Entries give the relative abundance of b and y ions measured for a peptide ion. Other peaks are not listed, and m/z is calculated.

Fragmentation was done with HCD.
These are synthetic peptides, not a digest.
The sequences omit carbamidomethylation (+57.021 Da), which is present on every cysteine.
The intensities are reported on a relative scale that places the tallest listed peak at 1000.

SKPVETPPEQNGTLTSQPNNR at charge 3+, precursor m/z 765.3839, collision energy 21
[216.1343,167] [b2] [408.7016,56] [y7++] [465.2436,111] [y8++] [500.2576,1000] [y4]
[515.7675,56] [y9++] [541.2980,83] [b5] [544.2782,56] [y10++] [547.2798,56] [b10++]
[601.2996,56] [y11++] [604.3013,83] [b11++] [628.3162,194] [y5] [632.8120,83] [b12++]
[642.3457,250] [b6] [665.3289,83] [y12++] [683.3359,306] [b13++] [715.3482,472] [y6]
[739.8779,333] [b14++] [790.4017,306] [b15++] [816.3959,722] [y7] [826.9030,361] [y15++]
[833.9178,111] [b16++] [877.4268,83] [y16++] [897.9471,389] [b17++] [929.4799,278] [y8]
[965.4938,56] [b9] [1030.5276,56] [y9] [1040.0087,167] [y19++] [1087.5491,56] [y10]
[1093.5524,56] [b10] [1201.5920,56] [y11] [1207.5953,28] [b11] [1264.6168,28] [b12]
[1365.6644,28] [b13]

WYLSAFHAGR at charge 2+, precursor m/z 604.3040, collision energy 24
[175.1190,20] [y1] [232.1404,60] [y2] [303.1775,80] [y3] [350.1499,540] [b2]
[373.1906,50] [y7++] [429.7327,340] [y8++] [440.2365,140] [y4] [463.2340,140] [b3]
[511.2643,170] [y9++] [550.2660,30] [b4] [587.3049,240] [y5] [621.3031,20] [b5]
[658.3420,180] [y6] [745.3740,650] [y7] [768.3715,20] [b6] [858.4581,1000] [y8]
[905.4304,30] [b7] [976.4676,30] [b8] [1021.5214,160] [y9]

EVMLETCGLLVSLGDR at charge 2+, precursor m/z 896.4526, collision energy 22
[175.1190,40] [y1] [229.1183,150] [b2] [290.1459,30] [y2] [347.1674,310] [y3]
[360.1588,200] [b3] [460.2514,130] [y4] [473.2428,160] [b4] [547.2834,1000] [y5]
[602.2854,230] [b5] [646.3519,350] [y6] [703.3331,120] [b6] [716.8768,120] [y13++]
[759.4359,360] [y7] [782.3971,240] [y14++] [863.3638,120] [b7] [929.5414,340] [y9]
[1033.4692,220] [b9] [1089.5721,330] [y10] [1146.5533,230] [b10] [1190.6198,550] [y11]
[1245.6217,350] [b11] [1319.6624,340] [y12] [1332.6538,50] [b12] [1432.7465,100] [y13]

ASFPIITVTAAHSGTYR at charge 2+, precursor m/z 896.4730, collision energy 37
[159.0764,20] [b2] [175.1190,70] [y1] [306.1448,30] [b3] [338.1823,30] [y2]
[403.1976,120] [b4] [431.7119,20] [y8++] [439.2299,20] [y3] [482.2358,50] [y9++]
[496.2514,80] [y4] [516.2817,40] [b5] [531.7700,40] [y10++] [582.2938,50] [y11++]
[583.2834,140] [y5] [638.8359,70] [y12++] [720.3423,200] [y6] [743.9042,40] [y14++]
[791.3795,250] [y7] [862.4166,300] [y8] [963.4643,760] [y9] [1062.5327,460] [y10]
[1163.5803,1000] [y11] [1276.6644,560] [y12] [1389.7485,160] [y13] [1486.8013,240] [y14]

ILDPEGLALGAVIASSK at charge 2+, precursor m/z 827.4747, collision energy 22
[227.1754,102] [b2] [234.1448,20] [y2] [321.1768,61] [y3] [342.2024,204] [b3]
[392.2140,61] [y4] [505.2980,61] [y5] [568.2977,41] [b5] [604.3665,41] [y6]
[625.3192,41] [b6] [656.8772,1000] [y14++] [675.4036,41] [y7] [714.3907,347] [y15++]
[732.4250,224] [y8] [738.4033,163] [b7] [770.9327,20] [y16++] [809.4404,122] [b8]
[845.5091,143] [y9] [916.5462,204] [y10] [922.5244,102] [b9] [1029.6302,20] [y11]
[1086.6517,61] [y12] [1149.6514,20] [b12] [1312.7471,163] [y14] [1427.7740,102] [y15]

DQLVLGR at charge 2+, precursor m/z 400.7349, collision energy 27
[175.1190,60] [y1] [232.1404,170] [y2] [244.0928,680] [b2] [345.2245,470] [y3]
[357.1768,140] [b3] [444.2929,700] [y4] [557.3770,1000] [y5]

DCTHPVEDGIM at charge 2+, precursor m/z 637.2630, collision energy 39
[150.0583,1000] [y1] [263.1424,50] [y2] [276.0649,40] [b2] [377.1125,30] [b3]
[514.1714,670] [b4] [611.2242,90] [b5] [710.2927,160] [b6] [839.3352,130] [b7]
[954.3622,120] [b8] [1011.3836,500] [b9] [1124.4677,30] [b10]

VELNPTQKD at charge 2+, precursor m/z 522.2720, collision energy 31
[229.1183,1000] [b2] [262.1397,140] [y2] [294.6530,60] [y5++] [342.2024,120] [b3]
[351.6745,20] [y6++] [390.1983,90] [y3] [456.2453,70] [b4] [491.2460,90] [y4]
[588.2988,970] [y5] [702.3417,340] [y6] [815.4258,580] [y7] [944.4683,220] [y8]

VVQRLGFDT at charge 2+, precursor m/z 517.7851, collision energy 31
[120.0655,160] [y1] [199.1441,130] [b2] [235.0925,80] [y2] [483.3038,80] [b4]
[596.3879,40] [b5] [653.4093,100] [b6] [708.3675,120] [y6] [800.4777,130] [b7]
[836.4261,1000] [y7] [915.5047,220] [b8] [935.4945,300] [y8]

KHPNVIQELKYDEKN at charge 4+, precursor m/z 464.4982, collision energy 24
[133.0608,88] [y1] [266.1612,177] [b2] [288.6663,118] [b5++] [345.2083,206] [b6++]
[389.5278,59] [y9+++] [390.1983,88] [y3] [409.2376,59] [b7++] [427.2225,118] [y10+++]
[455.2375,147] [y7++] [460.2453,676] [y11+++] [473.7589,88] [b8++] [477.2568,88] [b4]
[489.2648,59] [b12+++] [519.7587,177] [y8++] [530.6105,588] [y13+++] [576.3253,323] [b5]
[583.7880,1000] [y9++] [640.3301,294] [y10++] [668.2886,59] [y5] [689.4093,29] [b6]
[689.8643,59] [y11++]

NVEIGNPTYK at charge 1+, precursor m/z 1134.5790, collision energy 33
[147.1128,20] [y1] [214.1186,250] [b2] [310.1761,210] [y2] [343.1612,370] [b3]
[411.2238,70] [y3] [456.2453,70] [b4] [508.2766,1000] [y4] [513.2667,70] [b5]
[622.3195,130] [y5] [627.3097,60] [b6] [679.3409,300] [y6] [724.3624,10] [b7]
[792.4250,170] [y7] [825.4101,20] [b8] [921.4677,90] [y8] [988.4734,10] [b9]
[1020.5360,30] [y9]

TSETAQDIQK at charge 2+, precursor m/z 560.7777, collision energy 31
[147.1128,350] [y1] [189.0870,690] [b2] [275.1714,340] [y2] [318.1296,160] [b3]
[351.6927,20] [y6++] [388.2554,270] [y3] [402.2165,20] [y7++] [419.1772,80] [b4]
[466.7378,10] [y8++] [490.2144,20] [b5] [503.2824,380] [y4] [631.3409,360] [y5]
[702.3781,700] [y6] [733.2999,20] [b7] [803.4258,1000] [y7] [932.4683,650] [y8]
[974.4425,20] [b9] [1019.5004,170] [y9]